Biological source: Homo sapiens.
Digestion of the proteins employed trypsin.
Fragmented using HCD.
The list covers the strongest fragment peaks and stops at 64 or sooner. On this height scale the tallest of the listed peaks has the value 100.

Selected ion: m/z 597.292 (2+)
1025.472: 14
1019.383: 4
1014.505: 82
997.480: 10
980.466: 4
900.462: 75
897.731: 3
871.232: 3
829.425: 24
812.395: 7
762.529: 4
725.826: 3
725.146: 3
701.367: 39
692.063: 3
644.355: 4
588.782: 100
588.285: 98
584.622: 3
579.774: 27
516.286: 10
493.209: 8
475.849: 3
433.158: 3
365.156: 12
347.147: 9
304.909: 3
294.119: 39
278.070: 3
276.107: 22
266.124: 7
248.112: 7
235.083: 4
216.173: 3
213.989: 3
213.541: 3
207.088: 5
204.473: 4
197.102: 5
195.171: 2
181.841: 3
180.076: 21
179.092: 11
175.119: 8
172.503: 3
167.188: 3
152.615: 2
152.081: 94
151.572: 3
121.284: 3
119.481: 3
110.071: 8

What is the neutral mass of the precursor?
The expression (m/z − 1.00728) × 2 evaluates to 1192.569 Da.

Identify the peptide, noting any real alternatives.
[+42.0106]-HNAQGQGNGLR
Probability correct: 99%

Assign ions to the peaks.
imm. H (110.071), a1 (152.081), y1 (175.119), b1 (180.076), a2 (266.124), b2-H2O (276.107), b2 (294.119), b3-H2O (347.147), b3 (365.156), b4 (493.209), y5 (516.286), parent-H2O 2+ (588.285), parent-NH3 2+ (588.782), y7 (701.367), y8-NH3 (812.395), y8 (829.425), y9 (900.462), y10-NH3 (997.480), y10 (1014.505)

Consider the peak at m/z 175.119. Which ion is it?
That peak, m/z 175.119, is y1: the last residue (R), charge 1+.

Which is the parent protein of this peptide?
Protein phosphatase 1A (PPM1A, P35813), residues 13 to 23.

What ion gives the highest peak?
Ion: parent-NH3 2+. m/z: 588.782. Corresponds to the whole peptide after loss of ammonia.

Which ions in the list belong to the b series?
b1, b2, b3 and b4.